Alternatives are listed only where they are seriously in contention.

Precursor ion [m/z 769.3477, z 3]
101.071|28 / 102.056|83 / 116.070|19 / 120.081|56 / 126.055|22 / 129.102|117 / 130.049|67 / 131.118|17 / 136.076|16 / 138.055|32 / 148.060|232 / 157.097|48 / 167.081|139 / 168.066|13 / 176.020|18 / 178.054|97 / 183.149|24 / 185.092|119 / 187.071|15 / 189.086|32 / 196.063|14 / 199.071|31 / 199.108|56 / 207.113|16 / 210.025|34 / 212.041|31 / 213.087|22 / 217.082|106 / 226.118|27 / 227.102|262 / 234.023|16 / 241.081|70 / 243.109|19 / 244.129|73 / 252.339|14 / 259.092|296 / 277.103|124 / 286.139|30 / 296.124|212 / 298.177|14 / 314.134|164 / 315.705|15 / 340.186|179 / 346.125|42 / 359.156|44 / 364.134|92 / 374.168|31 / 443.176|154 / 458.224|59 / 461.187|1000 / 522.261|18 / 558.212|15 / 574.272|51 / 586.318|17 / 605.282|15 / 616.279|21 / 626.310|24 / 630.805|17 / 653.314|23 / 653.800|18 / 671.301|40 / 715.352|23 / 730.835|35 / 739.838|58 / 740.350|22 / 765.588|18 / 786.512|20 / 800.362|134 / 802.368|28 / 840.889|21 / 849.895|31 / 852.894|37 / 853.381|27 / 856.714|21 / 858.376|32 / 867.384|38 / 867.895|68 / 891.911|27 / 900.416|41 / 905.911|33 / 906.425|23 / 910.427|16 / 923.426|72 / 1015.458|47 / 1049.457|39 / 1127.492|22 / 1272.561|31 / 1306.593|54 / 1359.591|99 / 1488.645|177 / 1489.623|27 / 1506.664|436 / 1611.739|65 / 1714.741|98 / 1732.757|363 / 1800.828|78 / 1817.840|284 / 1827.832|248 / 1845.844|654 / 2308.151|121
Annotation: 461.187 y4; 1845.844 b17; 1506.664 b14; 1732.757 b16; 259.092 y2-H2O; 1817.840 a17; 227.102 b2-NH3; 1827.832 b17-H2O; 148.060 y1; 296.124 int PSE-H2O; 340.186 int PEL; 1488.645 b14-H2O; 314.134 int PSE; 443.176 y4-H2O; 167.081 int PS-H2O; 800.362 y7; 277.103 y2; 185.092 int PS; 217.082 int ES; 1359.591 b13; 1714.741 b16-H2O; 364.134 y3; 102.056 imm(E); 244.129 b2; 923.426 b17^2; 130.049 y1-H2O; 458.224 b4; 120.081 imm(F); 574.272 y5; 157.097 int PS-CO; 1015.458 b10; 359.156 b3; 346.125 y3-H2O; 671.301 b13-H2O^2; 858.376 b16-NH3^2; 189.086 int ES-CO; 374.168 int FPE; 1272.561 b12; 199.071 int ES-H2O; 802.368 b15^2; 101.071 imm(Q); 1489.623 b14-NH3; 226.118 b2-H2O; 715.352 b6; 653.314 int PELPSE; 243.109 int GGQ; 586.318 b5; 187.071 int EG; 298.177 int LPS
Proposed sequence: KDDVKEGEGGQESFPELPSEE, 99%
Calculated mass: 2305.0234 Da
Mass error: -0.9 ppm
Share of listed intensity explained: 79%
Bond coverage: 15 of 20
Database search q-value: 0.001
Species: Homo sapiens
Neutral mass: 2305.021 Da

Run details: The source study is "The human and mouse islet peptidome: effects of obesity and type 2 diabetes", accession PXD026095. The study covers Homo sapiens and Mus musculus. The workflow contained no protease digestion step. Analysis was carried out on Q Exactive.